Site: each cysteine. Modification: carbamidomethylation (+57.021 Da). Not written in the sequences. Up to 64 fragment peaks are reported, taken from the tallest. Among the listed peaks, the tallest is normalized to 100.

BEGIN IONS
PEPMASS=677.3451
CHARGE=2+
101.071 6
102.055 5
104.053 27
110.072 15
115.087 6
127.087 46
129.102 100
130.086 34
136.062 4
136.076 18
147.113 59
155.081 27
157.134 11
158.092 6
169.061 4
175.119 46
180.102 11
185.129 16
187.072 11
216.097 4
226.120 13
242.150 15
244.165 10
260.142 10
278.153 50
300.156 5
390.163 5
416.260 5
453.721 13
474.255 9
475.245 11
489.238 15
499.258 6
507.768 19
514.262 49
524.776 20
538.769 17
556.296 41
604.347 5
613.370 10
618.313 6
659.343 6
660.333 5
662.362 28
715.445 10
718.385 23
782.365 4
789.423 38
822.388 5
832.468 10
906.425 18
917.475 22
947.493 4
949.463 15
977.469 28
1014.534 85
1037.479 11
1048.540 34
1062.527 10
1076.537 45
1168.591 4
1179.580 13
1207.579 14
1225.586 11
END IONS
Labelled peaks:
ion	m/z
imm E	102.055
imm M	104.053
y_1-H2O	129.102
y_1-NH3	130.086
imm Y	136.076
y_1	147.113
y_2-H2O	260.142
y_2	278.153
int. VEA	300.156
b_3-NH3	390.163
b_7++	453.721
y_8++	474.255
b_8++	489.238
b_9++	538.769
y_6-NH3	659.343
y_7	832.468
b_7	906.425
y_8	947.493
b_8	977.469
a_9	1048.540
y_9	1062.527
b_9	1076.537
a_10	1179.580
b_10	1207.579
y_10	1225.586
Rank 1: KYDDRVEAVMK
Match confidence: near certain
Molecular formula: C58H96N16O19S
Theoretical neutral mass: 1352.6758 Da
Bonds covered: 8 of 10
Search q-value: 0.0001
Protein match: Small ribosomal subunit protein mS29 (rsm23, Q7SD06)
Taxon: Neurospora crassa

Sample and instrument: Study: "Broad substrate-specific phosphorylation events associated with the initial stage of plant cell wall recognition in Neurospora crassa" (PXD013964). Organism of origin: Neurospora crassa. Peptides were generated by digestion with trypsin. The spectra were recorded on Q Exactive.